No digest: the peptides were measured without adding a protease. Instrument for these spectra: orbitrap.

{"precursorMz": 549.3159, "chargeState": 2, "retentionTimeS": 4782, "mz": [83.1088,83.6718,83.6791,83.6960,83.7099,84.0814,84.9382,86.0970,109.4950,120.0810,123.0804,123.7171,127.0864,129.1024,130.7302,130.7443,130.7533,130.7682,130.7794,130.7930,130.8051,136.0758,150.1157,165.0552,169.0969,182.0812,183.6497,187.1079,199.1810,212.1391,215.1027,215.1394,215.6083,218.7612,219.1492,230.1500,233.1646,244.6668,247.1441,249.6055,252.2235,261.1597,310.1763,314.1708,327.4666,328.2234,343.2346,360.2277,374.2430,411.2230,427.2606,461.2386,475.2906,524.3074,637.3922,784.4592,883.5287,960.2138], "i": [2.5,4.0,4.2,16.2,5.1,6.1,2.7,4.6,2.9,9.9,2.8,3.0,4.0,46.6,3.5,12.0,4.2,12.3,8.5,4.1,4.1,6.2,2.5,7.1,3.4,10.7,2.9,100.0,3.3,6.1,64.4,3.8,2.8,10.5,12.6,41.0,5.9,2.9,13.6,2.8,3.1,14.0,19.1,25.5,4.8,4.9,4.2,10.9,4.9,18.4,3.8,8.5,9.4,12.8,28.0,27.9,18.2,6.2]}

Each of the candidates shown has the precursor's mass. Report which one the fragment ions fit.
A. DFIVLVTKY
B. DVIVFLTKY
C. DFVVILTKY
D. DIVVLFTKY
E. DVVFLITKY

Best fit: E

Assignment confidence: 0.99
What each peak is: 182.0812 y1, 310.1763 y2, 411.2230 y3, 524.3074 y4, 637.3922 y5, 784.4592 y6, 883.5287 y7, 215.1027 b2, 314.1708 b3, 461.2386 b4, 187.1079 a2, 212.1391 int TK-H2O, 215.1394 int IT, 219.1492 int VF-CO, 230.1500 int TK, 233.1646 int FL-CO, 247.1441 int VF, 261.1597 int FL, 328.2234 int LIT, 343.2346 int ITK, 360.2277 int VFL, 374.2430 int FLI, 475.2906 int FLIT, 84.0814 Imm-K-NH3, 86.0970 Imm-L/I, 120.0810 Imm-F, 136.0758 Imm-Y